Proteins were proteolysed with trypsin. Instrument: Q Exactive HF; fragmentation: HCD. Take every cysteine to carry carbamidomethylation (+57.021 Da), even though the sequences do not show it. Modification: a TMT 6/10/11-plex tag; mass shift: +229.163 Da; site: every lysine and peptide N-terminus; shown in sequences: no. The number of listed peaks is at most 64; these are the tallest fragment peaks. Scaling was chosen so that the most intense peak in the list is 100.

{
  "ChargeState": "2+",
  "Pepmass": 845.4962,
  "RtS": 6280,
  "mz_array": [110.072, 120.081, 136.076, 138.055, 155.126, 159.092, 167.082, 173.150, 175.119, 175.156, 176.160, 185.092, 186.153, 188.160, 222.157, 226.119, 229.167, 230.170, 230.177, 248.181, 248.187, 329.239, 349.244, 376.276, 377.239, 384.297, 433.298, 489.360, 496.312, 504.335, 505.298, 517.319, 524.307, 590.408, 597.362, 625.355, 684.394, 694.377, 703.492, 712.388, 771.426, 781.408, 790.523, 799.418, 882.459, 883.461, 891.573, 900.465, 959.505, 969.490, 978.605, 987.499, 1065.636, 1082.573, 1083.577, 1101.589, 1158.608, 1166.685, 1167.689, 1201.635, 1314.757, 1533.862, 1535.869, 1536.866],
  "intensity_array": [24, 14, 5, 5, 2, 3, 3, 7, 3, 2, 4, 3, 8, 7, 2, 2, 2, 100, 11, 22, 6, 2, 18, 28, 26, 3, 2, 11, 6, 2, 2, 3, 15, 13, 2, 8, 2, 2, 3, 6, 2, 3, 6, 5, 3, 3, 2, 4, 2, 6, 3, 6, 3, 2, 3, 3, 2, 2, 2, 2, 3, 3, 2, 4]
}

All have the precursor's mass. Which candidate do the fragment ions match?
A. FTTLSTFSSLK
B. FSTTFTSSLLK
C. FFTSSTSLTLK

Candidate C: FFTSSTSLTLK.

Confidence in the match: 99%
Assigned peaks: 120.081 -> Imm-F, 230.170 -> tag ion, 349.244 -> a1, 376.276 -> y1, 377.239 -> b1, 489.360 -> y2, 496.312 -> a2, 524.307 -> b2, 590.408 -> y3, 597.362 -> a3, 625.355 -> b3, 684.394 -> a4, 694.377 -> b4-H2O, 703.492 -> y4, 712.388 -> b4, 771.426 -> a5, 781.408 -> b5-H2O, 790.523 -> y5, 799.418 -> b5, 882.459 -> b6-H2O, 883.461 -> b6-H2O 13C, 891.573 -> y6, 900.465 -> b6, 959.505 -> a7, 969.490 -> b7-H2O, 978.605 -> y7, 987.499 -> b7, 1065.636 -> y8, 1082.573 -> b8-H2O, 1083.577 -> b8-H2O 13C, 1166.685 -> y9, 1167.689 -> y9 13C, 1201.635 -> b9